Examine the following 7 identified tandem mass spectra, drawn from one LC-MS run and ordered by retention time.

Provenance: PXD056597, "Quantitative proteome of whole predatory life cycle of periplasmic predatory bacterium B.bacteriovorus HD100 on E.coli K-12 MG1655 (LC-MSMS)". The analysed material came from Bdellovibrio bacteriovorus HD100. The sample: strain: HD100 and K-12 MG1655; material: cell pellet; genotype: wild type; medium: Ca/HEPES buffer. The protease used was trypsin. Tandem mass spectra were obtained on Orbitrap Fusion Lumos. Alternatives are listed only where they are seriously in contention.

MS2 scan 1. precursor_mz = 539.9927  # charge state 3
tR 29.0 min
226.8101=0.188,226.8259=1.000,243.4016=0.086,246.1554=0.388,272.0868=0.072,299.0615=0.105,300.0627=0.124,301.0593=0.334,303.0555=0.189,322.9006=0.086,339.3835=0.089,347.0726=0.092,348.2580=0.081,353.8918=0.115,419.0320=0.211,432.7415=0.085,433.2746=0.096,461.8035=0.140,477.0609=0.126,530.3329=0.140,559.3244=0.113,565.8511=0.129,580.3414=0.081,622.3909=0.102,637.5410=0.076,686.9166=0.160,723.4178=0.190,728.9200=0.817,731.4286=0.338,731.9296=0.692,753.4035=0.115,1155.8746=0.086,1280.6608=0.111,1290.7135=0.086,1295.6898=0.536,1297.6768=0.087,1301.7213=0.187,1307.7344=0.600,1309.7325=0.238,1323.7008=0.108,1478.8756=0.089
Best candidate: [TMTpro]-QK[TMTpro]GHAIEAR 99%
Precursor mass error: -2.8 ppm | Bond coverage: 7 of 8 | Organism: Bdellovibrio bacteriovorus
Peak identities:
y2	246.1554
b1	433.2746
b3^2+	461.8035
b4^2+	530.3329
y5	559.3244
b5^2+	565.8511
b6^2+	622.3909
b7^2+	686.9166
y7	753.4035

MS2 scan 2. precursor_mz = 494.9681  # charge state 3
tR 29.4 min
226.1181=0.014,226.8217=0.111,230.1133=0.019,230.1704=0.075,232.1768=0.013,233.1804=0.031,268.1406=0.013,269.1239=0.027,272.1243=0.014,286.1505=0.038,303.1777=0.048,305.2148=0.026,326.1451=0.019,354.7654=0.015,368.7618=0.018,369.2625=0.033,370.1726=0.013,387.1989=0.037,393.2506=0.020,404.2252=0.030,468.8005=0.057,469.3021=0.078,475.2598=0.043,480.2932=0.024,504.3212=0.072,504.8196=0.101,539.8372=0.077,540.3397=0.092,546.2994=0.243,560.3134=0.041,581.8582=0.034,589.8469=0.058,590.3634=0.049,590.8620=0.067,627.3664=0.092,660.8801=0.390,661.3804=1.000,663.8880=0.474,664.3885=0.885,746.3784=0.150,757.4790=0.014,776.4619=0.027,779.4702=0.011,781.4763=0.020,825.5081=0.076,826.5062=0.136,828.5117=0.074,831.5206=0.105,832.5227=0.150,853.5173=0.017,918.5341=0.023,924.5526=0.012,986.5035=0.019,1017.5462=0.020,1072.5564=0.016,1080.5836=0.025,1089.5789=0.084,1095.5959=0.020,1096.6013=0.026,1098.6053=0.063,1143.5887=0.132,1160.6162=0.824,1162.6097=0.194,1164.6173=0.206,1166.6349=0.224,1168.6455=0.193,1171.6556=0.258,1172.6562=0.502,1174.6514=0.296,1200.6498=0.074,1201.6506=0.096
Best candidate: [TMTpro]-K[TMTpro]AEAATQR 90%
Precursor mass error: +0.9 ppm | Bond coverage: 5 of 7 | Organism: Bdellovibrio bacteriovorus
Peak identities:
y2-NH3	286.1505
y2	303.1777
intact tag	305.2148
b1^2+	369.2625
y3-NH3	387.1989
y3	404.2252
b3^2+	469.3021
y4	475.2598
b4^2+	504.8196
b5^2+	540.3397
y5	546.2994
b6-H2O^2+	581.8582
b6^2+	590.8620
y7	746.3784

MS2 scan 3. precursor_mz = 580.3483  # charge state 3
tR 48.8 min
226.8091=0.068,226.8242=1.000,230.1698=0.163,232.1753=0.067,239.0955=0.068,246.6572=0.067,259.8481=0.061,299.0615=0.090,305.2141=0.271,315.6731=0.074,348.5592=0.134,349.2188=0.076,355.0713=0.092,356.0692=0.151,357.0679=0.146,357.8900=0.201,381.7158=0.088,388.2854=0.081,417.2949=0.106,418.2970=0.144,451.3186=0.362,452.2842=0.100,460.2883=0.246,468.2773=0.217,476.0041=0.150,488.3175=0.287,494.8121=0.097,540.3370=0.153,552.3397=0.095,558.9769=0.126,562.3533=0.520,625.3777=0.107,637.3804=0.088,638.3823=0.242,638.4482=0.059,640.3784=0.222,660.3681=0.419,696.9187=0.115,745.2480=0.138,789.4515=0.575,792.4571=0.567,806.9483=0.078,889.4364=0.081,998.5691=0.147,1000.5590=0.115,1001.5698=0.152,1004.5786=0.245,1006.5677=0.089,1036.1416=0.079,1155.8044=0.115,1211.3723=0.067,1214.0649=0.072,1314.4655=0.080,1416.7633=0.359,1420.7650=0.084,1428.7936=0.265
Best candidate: [TMTpro]-IK[TMTpro]NDAELTAR 90%
Precursor mass error: -0.2 ppm | Bond coverage: 5 of 9 | Organism: Bdellovibrio bacteriovorus
Peak identities:
intact tag	305.2141
b2-NH3^2+	417.2949
b1	418.2970
y4	460.2883
b4^2+	540.3370
b6^2+	640.3784
y6	660.3681
b7^2+	696.9187
y8	889.4364

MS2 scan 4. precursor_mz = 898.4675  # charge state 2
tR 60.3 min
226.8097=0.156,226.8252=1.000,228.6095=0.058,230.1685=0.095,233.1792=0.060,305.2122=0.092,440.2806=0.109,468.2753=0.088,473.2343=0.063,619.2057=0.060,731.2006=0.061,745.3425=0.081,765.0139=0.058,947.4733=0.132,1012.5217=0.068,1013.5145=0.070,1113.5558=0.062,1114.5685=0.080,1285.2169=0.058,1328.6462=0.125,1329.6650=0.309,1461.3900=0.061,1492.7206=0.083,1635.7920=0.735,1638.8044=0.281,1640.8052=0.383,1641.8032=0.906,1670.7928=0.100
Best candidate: [TMTpro]-YGSATYQSQFLAR 90%
Precursor mass error: -1.2 ppm | Bond coverage: 4 of 12 | Organism: Bdellovibrio bacteriovorus
Peak identities:
intact tag	305.2122
a1	440.2806
b1	468.2753
b6	947.4733
y8	1012.5217
y9	1113.5558
y9 13C	1114.5685
y12	1328.6462

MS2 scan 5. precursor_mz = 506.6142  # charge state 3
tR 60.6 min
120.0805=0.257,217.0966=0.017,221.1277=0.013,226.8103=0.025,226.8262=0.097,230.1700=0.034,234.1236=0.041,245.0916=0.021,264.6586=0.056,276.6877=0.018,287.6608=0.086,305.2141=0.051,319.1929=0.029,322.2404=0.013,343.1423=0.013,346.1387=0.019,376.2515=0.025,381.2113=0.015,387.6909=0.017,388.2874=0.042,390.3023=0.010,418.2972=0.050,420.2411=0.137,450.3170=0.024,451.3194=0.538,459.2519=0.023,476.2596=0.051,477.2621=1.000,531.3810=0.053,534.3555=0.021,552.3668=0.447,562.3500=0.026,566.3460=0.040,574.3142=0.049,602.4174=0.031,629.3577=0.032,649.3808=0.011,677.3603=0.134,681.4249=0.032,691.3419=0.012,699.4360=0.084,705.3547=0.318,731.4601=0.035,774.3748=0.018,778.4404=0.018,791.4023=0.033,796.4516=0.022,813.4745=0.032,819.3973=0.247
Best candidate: [TMTpro]-DGPMNFTK[TMTpro] 99%
Precursor mass error: +0.2 ppm | Bond coverage: 7 of 7 | Organism: Bdellovibrio bacteriovorus
Peak identities:
immonium F	120.0805
y2^2+	276.6877
intact tag	305.2141
int PMN	343.1423
b1	420.2411
y1	451.3194
b2-H2O	459.2519
b2	477.2621
y2-H2O	534.3555
y2	552.3668
b3	574.3142
a4	677.3603
y3-H2O	681.4249
y3	699.4360
b4	705.3547
a5	791.4023
y4-NH3	796.4516
y4	813.4745
b5	819.3973

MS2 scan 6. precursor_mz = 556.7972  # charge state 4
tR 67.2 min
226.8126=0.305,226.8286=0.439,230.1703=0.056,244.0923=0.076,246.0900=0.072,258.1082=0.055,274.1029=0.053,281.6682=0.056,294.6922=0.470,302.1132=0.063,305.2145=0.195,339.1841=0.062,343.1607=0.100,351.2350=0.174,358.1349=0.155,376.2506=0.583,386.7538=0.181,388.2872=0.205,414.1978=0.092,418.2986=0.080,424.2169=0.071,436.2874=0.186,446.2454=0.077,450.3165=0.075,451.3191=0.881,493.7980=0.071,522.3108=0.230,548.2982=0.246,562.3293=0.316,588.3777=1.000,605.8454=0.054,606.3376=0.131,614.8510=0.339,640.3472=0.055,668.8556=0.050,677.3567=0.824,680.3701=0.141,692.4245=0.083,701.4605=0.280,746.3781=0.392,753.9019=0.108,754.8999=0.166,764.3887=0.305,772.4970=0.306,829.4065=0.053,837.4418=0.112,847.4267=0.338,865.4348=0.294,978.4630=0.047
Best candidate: [TMTpro]-AWDSTMNAGDVALHK[TMTpro] 99%
Precursor mass error: -0.3 ppm | Bond coverage: 13 of 14 | Organism: Bdellovibrio bacteriovorus
Peak identities:
int AGD	244.0923
int MN	246.0900
y2^2+	294.6922
int WD	302.1132
intact tag	305.2145
int AGDV	343.1607
y3^2+	351.2350
int NAGD	358.1349
b1	376.2506
y4^2+	386.7538
y5^2+	436.2874
y1	451.3191
y6^2+	493.7980
y7^2+	522.3108
b2	562.3293
y2	588.3777
y9-H2O^2+	605.8454
y9-NH3^2+	606.3376
y9^2+	614.8510
b3	677.3567
y10^2+	680.3701
y3	701.4605
b4-H2O	746.3781
b4	764.3887
y4	772.4970
a5	837.4418
b5-H2O	847.4267
b5	865.4348
b6-H2O	978.4630

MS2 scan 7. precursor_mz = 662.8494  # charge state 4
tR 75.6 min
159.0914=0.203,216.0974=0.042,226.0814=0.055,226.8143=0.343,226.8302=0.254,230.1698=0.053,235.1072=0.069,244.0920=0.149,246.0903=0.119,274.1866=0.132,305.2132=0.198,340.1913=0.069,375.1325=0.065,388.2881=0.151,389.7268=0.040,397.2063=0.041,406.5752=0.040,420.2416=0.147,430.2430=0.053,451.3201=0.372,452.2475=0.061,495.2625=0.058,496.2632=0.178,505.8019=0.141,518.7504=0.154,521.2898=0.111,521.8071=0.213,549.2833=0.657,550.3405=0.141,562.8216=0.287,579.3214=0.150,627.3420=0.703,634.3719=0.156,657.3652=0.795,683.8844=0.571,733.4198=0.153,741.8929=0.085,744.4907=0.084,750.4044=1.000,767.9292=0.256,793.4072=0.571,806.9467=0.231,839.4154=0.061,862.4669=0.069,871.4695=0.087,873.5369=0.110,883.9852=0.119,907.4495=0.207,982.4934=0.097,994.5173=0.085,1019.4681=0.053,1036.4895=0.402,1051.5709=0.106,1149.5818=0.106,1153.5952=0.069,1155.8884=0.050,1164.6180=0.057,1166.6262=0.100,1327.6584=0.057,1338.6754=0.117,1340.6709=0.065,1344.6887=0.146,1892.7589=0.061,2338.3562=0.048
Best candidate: [TMTpro]-DEIMNEIWGVDK[TMTpro]NPSHR 99%
Precursor mass error: +0.4 ppm | Bond coverage: 10 of 16 | Organism: Bdellovibrio bacteriovorus
Peak identities:
immonium W	159.0914
int NE-CO	216.0974
int NE-H2O	226.0814
int NE	244.0920
int MN	246.0903
intact tag	305.2132
int MNE	375.1325
b1	420.2416
y4	496.2632
a2	521.2898
y6^2+	521.8071
b2	549.2833
y7^2+	579.3214
a3	634.3719
y9^2+	657.3652
y10-NH3^2+	741.8929
y10^2+	750.4044
b4	793.4072
y11^2+	806.9467
y12-H2O^2+	862.4669
y12^2+	871.4695
b5	907.4495
b6-NH3	1019.4681
b6	1036.4895
b7	1149.5818